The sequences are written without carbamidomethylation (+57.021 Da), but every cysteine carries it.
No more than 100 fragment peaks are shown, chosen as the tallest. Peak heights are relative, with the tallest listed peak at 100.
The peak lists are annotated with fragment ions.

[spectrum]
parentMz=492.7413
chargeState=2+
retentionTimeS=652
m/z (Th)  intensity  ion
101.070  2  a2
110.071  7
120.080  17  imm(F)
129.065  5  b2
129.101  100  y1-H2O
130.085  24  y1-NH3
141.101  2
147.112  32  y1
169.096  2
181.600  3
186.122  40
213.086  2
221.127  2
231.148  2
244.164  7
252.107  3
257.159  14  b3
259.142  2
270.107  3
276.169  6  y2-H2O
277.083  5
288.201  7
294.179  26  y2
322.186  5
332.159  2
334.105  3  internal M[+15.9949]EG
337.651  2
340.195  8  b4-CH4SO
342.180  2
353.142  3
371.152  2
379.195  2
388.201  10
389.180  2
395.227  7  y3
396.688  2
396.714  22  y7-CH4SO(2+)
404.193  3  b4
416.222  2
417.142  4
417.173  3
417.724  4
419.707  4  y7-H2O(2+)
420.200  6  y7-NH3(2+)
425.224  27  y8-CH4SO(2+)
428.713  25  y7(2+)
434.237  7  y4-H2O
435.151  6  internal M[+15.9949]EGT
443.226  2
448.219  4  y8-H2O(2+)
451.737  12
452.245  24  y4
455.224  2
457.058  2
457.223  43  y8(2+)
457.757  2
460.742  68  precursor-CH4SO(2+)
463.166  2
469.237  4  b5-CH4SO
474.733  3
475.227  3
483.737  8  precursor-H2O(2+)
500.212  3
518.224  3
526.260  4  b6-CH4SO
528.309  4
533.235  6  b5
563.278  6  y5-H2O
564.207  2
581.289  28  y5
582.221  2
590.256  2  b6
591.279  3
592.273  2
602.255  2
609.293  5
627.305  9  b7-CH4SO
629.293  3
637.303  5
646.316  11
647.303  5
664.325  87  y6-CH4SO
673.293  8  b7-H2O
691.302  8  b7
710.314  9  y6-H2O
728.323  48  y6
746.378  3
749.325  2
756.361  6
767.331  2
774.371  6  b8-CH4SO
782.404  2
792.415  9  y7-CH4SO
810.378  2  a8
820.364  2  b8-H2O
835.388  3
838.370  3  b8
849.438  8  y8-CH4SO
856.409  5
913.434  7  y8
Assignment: AGKM[+15.9949]EGTFK, almost certain
Error: -6.7 ppm
Share of listed intensity explained: 76%
Bond coverage: 8 of 8
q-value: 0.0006
Precursor neutral mass: 983.468 Da
Cleavage: one end was not made by the enzyme
Order not fixed by the main ion series: none

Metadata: The enzyme used for digestion was trypsin. Mass spectrometer Orbitrap Fusion Lumos, fragmentation HCD.